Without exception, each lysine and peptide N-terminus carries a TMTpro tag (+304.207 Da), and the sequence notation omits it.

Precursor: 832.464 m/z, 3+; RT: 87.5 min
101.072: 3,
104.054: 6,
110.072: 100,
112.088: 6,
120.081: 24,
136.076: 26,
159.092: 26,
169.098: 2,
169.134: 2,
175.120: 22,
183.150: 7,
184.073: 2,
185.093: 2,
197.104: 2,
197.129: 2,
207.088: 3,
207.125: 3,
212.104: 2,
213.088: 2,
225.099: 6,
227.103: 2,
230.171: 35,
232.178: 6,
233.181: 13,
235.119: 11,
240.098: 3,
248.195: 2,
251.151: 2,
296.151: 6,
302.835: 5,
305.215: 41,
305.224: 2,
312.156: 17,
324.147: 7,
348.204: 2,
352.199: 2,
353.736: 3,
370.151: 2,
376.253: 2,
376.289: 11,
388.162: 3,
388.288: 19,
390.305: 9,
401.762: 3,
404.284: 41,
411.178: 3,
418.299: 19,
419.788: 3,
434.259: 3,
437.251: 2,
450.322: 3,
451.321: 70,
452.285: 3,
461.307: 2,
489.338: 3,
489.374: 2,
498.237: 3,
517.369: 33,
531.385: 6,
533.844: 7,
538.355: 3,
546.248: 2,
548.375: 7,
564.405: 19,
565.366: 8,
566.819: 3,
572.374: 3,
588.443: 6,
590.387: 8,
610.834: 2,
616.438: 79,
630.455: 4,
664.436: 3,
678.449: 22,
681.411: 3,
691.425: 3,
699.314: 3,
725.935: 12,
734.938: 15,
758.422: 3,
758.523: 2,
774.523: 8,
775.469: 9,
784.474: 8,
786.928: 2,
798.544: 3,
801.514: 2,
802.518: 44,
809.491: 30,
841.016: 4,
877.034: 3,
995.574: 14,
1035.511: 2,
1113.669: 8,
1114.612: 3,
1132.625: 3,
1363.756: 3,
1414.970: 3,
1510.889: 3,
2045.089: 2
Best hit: VLVWPVDYSHWMNIK
Confidence: 0.99
PTMs: only the fixed ones; Formula: C107[13C]14H181N23[15N]4O27S; Intensity explained: 64%; Source protein: UDP-glucuronosyltransferase (Ugt2b36, Q3UEP4); Residues: 26-40; Neutral mass: 2494.370 Da; Stretches of unproven order: P5-D7, Y8-S9
Peak annotations:
| m/z | ion |
|---|---|
| 104.05 | imm. M |
| 110.07 | imm. H |
| 136.08 | imm. Y |
| 159.09 | imm. W |
| 169.13 | internal PV-CO |
| 197.10 | internal SH-CO |
| 197.13 | internal PV |
| 207.09 | internal SH-H2O |
| 225.10 | internal SH |
| 296.15 | internal HW-CO |
| 305.22 | cleaved tag |
| 312.16 | internal PVD |
| 324.15 | internal HW |
| 370.15 | internal YSH-H2O |
| 376.29 | a1+ |
| 388.16 | internal YSH |
| 404.28 | b1+ |
| 411.18 | internal SHW |
| 451.32 | y1+ |
| 489.37 | a2+ |
| 498.24 | internal WPVD |
| 517.37 | b2+ |
| 564.41 | y2+ |
| 566.82 | y6++ |
| 588.44 | a3+ |
| 616.44 | b3+ |
| 678.45 | y3+ |
| 699.31 | internal PVDYSH |
| 774.52 | a4+ |
| 802.52 | b4+ |
| 809.49 | y4+ |
| 995.57 | y5+ |
| 1113.67 | b7+ |
| 1132.63 | y6+ |
| 1363.76 | b9+ |
| 2045.09 | b14+ |

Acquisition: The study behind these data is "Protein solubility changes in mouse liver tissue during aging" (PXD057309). The sample was sourced from Mus musculus. Enzymatic digestion was performed using trypsin. Mass spectrometer: Orbitrap Exploris 480. Fragmentation method: HCD.